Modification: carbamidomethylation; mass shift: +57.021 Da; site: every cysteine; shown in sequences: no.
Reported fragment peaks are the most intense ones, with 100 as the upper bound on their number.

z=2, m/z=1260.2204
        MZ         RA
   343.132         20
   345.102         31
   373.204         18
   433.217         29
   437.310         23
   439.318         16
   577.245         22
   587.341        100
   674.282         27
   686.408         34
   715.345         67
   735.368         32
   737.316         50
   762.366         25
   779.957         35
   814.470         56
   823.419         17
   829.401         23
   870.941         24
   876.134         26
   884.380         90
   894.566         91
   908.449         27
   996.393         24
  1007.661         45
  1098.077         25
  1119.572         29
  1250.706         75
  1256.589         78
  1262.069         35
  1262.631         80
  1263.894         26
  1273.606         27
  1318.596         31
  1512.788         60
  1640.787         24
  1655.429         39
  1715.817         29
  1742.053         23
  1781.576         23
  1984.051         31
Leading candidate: LPILVSLSALNEDQLVQVLTEPK - 90%
Molecular formula: C114H195N27O36; Bond coverage: 8 of 22; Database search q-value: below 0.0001; Stretches of unproven order: L1-L4, S6-A9, N11-V16, L19-T20, E21-K23
Ions assigned:
373.204 → y3
437.310 → b4
587.341 → y5
686.408 → y6
814.470 → y7
894.566 → b9
1007.661 → b10
1512.788 → y13
1984.051 → y18

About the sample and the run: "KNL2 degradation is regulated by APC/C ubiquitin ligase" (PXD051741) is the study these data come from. The biological source of the sample is Arabidopsis thaliana. Sample details: extract: IgG bead affinity purification, in-gel tryptic digest. The peptides result from digestion with trypsin. Data were collected on maXis.